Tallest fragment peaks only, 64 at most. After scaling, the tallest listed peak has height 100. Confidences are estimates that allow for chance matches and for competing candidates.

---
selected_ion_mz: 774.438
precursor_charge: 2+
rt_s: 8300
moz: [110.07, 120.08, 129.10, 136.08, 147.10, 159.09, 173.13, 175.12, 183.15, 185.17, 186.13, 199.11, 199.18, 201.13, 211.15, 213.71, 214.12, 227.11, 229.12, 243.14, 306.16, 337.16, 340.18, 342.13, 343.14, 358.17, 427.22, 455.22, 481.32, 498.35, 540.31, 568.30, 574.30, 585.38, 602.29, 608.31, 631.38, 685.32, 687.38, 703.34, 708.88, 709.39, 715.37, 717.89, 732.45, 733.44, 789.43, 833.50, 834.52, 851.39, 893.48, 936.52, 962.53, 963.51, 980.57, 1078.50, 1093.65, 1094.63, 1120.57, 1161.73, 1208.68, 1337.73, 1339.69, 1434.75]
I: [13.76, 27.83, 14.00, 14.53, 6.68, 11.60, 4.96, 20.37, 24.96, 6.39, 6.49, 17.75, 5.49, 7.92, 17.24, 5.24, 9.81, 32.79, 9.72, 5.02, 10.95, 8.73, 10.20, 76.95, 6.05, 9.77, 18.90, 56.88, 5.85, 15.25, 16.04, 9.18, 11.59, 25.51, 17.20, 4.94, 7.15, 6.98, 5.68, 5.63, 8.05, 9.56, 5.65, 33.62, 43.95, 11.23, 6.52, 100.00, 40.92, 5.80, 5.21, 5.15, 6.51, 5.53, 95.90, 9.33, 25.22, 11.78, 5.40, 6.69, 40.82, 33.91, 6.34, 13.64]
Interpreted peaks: 175.12 -> y1 +R, 585.38 -> y5, 732.45 -> y6 +F, 833.50 -> y7 +T, 980.57 -> y8 +F, 1093.65 -> y9 +L, 1208.68 -> y10 +D, 1337.73 -> y11 +E, 717.89 -> y12^2 +P, 211.15 -> b2 +IP, 455.22 -> b4 +ED, 568.30 -> b5 +L, 715.37 -> b6 +F, 481.32 -> y4-17, 708.88 -> y12-18^2, 183.15 -> a2, 427.22 -> a4, 540.31 -> a5, 687.38 -> a6, 199.11 -> int(PE-28), 201.13 -> int(DL-28), 227.11 -> int(PE), 229.12 -> int(DL), 342.13 -> int(PED), 602.29 -> int(PEDLF), 703.34 -> int(PEDLFT), 120.08 -> immonium F, 709.39 -> y12-18^2 M+1
Candidates, best first:
1. IPEDLFTFSPILR	0.99
Modifications: none; Formula: C74H114N16O20; Theoretical neutral mass: 1546.8395 Da; Matched intensity: 70%; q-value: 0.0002; Neutral mass: 1546.861 Da; Specificity: one end was not made by the enzyme; Order not fixed by the main ion series: S9-L12

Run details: Sample from Homo sapiens. Recorded for this sample: strain: HK-2; material: cells; treatment: sodium oxalate. enzyme=trypsin. The mass spectrometer used was Q Exactive, with HCD as the fragmentation method.